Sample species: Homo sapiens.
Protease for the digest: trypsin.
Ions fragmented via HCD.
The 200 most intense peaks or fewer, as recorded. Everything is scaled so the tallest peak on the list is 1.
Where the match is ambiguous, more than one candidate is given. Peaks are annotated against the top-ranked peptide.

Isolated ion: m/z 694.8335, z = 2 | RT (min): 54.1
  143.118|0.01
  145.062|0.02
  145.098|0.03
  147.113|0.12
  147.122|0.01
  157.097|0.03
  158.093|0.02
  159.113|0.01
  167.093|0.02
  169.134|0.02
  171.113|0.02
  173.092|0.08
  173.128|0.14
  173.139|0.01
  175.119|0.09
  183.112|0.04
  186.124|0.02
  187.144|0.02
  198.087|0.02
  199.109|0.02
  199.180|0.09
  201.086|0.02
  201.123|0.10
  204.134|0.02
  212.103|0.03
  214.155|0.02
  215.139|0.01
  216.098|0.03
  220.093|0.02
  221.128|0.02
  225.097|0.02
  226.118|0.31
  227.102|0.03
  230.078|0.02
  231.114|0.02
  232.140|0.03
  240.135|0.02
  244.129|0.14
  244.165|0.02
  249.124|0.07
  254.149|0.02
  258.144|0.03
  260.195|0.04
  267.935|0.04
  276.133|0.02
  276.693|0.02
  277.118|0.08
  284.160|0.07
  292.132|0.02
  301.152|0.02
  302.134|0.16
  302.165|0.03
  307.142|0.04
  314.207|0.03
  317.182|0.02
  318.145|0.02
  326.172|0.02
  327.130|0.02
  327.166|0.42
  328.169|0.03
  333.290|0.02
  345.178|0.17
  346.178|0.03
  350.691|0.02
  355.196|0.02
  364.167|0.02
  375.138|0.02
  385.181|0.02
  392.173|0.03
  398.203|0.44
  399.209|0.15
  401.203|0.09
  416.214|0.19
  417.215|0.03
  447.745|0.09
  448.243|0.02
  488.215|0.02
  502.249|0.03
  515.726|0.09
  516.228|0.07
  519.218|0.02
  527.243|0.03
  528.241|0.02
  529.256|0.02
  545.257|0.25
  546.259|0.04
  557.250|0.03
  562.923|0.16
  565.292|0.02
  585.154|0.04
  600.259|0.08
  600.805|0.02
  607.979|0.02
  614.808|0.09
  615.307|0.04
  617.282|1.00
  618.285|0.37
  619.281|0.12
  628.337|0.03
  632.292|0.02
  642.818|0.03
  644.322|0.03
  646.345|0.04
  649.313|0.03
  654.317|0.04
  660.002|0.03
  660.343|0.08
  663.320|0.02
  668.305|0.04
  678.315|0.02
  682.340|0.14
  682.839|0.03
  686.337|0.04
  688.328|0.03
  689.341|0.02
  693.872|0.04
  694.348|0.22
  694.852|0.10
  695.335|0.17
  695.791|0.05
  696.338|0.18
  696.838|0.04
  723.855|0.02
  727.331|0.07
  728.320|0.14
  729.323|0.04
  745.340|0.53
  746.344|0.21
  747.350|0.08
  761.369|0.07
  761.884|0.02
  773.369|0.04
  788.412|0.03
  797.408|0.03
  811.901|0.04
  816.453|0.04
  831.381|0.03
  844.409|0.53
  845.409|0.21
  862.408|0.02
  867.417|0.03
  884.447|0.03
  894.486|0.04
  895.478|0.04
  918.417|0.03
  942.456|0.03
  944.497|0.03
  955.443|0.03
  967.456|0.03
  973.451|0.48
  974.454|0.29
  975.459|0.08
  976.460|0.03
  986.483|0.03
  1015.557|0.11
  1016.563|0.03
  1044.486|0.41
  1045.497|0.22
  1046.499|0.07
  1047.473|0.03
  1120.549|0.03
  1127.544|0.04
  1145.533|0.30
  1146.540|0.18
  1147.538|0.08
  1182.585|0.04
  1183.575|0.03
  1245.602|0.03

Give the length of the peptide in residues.
Length: 12 residues.

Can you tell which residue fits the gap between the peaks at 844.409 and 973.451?
The gap amounts to 129.042; the matching residue is glutamate (E) at residue mass 129.043.

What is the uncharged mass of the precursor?
1387.652 Da, calculated as (m/z − 1.00728) × 2.

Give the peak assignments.
mz,ion
175.12,y1 +R
232.14,y2 +G
392.17,y3 +C[+57.0215]
617.28,y5 +PQ
745.34,y6 +Q
844.41,y7 +V
973.45,y8 +E
1044.49,y9 +A
1145.53,y10 +T
145.06,b1 +[+43.0058]-T
244.13,b2 +V
345.18,b3 +T
416.21,b4 +A
545.26,b5 +E
644.32,b6 +V
158.09,y1-NH3
600.26,y5-NH3
728.32,y6-NH3
955.44,y8-H2O
226.12,b2-H2O
327.17,b3-H2O
398.20,b4-H2O
527.24,b5-H2O
317.18,a3
145.10,int(TA-CO)
173.09,int(TA)
173.13,int(VT-CO)
183.11,int(VT-H2O)
201.09,int(AE)
201.12,int(VT)
302.13,int(TAE)
401.20,int(VTAE)
328.17,b3-H2O 13C
346.18,b3 13C
399.21,b4-H2O 13C
417.22,b4 13C
546.26,b5 13C
618.29,y5 13C
729.32,y6-NH3 13C
746.34,y6 13C
747.35,y6 13C2
845.41,y7 13C
974.45,y8 13C
975.46,y8 13C2
976.46,y8 13C3
1045.50,y9 13C
1046.50,y9 13C2
1146.54,y10 13C
1147.54,y10 13C2

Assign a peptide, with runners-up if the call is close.
  [+43.0058]-TVTAEVQPQC[+57.0215]GR | confident, 99%

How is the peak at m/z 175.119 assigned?
m/z 175.119 represents y1, namely the last residue (R), charge 1+.